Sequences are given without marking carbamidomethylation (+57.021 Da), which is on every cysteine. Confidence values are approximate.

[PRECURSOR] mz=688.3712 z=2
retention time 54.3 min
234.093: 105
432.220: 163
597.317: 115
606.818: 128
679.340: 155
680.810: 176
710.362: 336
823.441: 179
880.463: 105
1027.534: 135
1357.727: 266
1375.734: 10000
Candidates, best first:
* [Gln->pyro-Glu]-QRTNINLGFTTK (confidence 90%)
Mods: cyclisation to pyroglutamate on the N-terminus
Elemental formula: C60H98N18O19
Monoisotopic mass: 1374.7256 Da
Error: +1.7 ppm
Matched intensity: 92%
Bond coverage: 4 of 11
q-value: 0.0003
Precursor neutral mass: 1374.728 Da
Stretches of unproven order: Q1-N6, T10-K12
Peak annotations:
- b8-NH3 2+, 432.220
- b6, 710.362
- b7, 823.441
- b8, 880.463
- b9, 1027.534
- prec, 1375.734

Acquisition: The sample was sourced from Flavobacterium johnsoniae. Sample conditions: medium: CYE medium. Cleaved with trypsin. The mass spectrometer was timsTOF Pro.